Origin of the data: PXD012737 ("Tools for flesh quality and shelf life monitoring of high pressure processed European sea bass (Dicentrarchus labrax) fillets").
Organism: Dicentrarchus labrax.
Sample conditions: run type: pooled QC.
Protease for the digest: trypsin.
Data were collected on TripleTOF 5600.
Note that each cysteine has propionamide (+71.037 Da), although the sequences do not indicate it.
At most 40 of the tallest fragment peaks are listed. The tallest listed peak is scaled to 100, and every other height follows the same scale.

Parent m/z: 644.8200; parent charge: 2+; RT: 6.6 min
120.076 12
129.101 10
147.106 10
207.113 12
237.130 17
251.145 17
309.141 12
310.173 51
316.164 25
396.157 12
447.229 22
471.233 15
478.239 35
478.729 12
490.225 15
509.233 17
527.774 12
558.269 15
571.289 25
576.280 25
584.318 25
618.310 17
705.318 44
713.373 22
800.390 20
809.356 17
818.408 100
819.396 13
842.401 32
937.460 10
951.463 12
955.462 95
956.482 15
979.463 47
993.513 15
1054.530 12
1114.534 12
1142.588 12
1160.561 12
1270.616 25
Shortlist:
1. FSVHLEEHYK (99%)
Formula: C60H85N15O17
Calculated monoisotopic mass: 1287.6248 Da
Precursor error: +0.5 ppm
Intensity explained: 73%
Bonds covered: 8 of 9
Residues whose order the peaks leave open: Y9-K10
Peak annotations:
818.408	y6
955.462	y7
310.173	y2
979.463	b8
705.318	y5
478.239	y7++
842.401	b7
584.318	b5
316.164	b3-H2O
576.280	y4
571.289	y9++
713.373	b6
447.229	y3
800.390	y6-H2O
509.233	internal-HLEE
471.233	b4
558.269	y4-H2O
207.113	a2
527.774	y8++
951.463	a8
1054.530	y8
129.101	y1-H2O
937.460	y7-H2O